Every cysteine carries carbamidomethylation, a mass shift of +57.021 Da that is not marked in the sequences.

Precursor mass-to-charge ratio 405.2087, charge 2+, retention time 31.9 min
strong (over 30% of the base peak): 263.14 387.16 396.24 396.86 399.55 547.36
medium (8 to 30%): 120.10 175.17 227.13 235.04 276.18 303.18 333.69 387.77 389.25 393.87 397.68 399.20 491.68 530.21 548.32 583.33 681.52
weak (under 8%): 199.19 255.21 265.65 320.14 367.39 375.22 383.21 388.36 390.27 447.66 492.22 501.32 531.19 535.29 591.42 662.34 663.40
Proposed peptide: FDGTITR [near certain, 99%]
Chemical formula: C35H56N10O12
Monoisotopic mass: 808.4079 Da
Intensity explained: 38%
Bond coverage: 6 of 6
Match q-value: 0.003
Order not fixed by the main ion series: none
Peak identities: 175.17 -> y1+, 235.04 -> a2+, 263.14 -> b2+, 276.18 -> y2+, 320.14 -> b3+, 389.25 -> y3+, 390.27 -> y3+ iso1, 396.24 -> precursor-H2O++, 547.36 -> y5+, 548.32 -> y5+ iso1, 662.34 -> y6+

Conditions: The origin of the sample is Prymnesium parvum. The sample was digested using trypsin. Instrument: Orbitrap Fusion (fragmentation by CID). Expect fragment mass errors of up to 0.5 m/z.